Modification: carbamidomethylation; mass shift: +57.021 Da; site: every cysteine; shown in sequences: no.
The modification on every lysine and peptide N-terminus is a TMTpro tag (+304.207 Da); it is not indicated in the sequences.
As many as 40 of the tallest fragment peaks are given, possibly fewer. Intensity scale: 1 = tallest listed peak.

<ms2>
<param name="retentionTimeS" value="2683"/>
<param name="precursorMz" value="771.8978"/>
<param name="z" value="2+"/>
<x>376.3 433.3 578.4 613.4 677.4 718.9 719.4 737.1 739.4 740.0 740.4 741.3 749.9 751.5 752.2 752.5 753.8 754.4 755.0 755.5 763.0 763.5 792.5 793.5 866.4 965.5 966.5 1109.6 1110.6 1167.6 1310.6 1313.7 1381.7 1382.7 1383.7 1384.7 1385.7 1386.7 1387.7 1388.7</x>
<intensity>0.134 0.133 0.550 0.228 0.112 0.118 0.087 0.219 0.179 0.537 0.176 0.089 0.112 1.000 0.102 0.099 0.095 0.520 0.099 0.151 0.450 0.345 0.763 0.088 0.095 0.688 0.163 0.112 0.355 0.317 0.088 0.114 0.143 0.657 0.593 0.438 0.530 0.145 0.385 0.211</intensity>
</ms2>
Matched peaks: 751.5: y7 | 866.4: y8 | 965.5: y9 | 1167.6: y11 | 376.3: b1 | 578.4: b3 | 677.4: b4 | 792.5: b5 | 763.0: prec-H2O²⁺ | 793.5: b5 isotope | 966.5: y9 isotope
Assignment: ASDVDTSSSTLR
Certainty: 90%
Next best: none in contention
Mods: only the fixed ones | Chemical formula: C56[13C]7H108N16[15N]2O26 | Calculated monoisotopic mass: 1541.7858 Da | Precursor mass error: -3.1 ppm | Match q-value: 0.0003 | Organism: Homo sapiens

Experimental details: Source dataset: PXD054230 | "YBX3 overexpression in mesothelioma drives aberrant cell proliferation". Sample species: Homo sapiens. Conditions of this sample: material: cultured cells; extract: OOPS interface (RNA-bound proteins); mixed conditions: mesothelioma patient-derived cell lines 7T, 8T, 13T and healthy primary control cells. Cleaved with trypsin. Fragmentation: CID; instrument: Orbitrap Fusion Lumos. Low-resolution MS/MS; allow 0.5 m/z on fragment masses.